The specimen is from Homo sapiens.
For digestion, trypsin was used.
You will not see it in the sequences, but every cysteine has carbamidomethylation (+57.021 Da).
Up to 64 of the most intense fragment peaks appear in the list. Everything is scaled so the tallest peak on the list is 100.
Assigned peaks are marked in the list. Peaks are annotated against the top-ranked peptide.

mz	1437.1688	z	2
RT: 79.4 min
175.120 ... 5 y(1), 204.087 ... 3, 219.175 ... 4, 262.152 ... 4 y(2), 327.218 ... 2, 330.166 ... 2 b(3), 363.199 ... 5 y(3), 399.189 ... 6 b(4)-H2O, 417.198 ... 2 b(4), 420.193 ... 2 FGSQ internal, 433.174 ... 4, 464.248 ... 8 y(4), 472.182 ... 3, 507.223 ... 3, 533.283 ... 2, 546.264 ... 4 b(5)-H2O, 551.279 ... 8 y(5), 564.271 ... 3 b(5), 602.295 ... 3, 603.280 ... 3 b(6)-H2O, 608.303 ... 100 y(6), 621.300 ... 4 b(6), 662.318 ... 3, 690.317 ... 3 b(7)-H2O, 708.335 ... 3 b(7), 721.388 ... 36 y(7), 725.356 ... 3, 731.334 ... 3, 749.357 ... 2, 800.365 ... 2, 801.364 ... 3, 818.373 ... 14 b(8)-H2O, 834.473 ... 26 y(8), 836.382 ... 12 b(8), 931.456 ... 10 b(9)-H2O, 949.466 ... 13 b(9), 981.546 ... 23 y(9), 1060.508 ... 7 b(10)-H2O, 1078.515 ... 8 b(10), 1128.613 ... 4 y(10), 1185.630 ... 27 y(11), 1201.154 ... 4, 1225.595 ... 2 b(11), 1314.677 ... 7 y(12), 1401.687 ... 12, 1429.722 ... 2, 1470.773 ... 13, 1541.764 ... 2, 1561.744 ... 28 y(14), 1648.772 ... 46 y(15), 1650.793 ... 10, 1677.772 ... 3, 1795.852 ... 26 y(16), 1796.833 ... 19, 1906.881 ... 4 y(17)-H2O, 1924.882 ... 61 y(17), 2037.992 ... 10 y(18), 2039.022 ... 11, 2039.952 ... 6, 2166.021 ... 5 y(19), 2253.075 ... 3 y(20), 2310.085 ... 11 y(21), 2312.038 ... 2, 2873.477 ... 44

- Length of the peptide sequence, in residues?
  Its length is 26 residues.

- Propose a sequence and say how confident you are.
  TDLSFGSQIEFSCSEGFFLIGSTTSR, probability 0.99

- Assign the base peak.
  The peak at m/z 608.303 is assigned to y(6), which represents the last 6 residues (GSTTSR), charge 1+.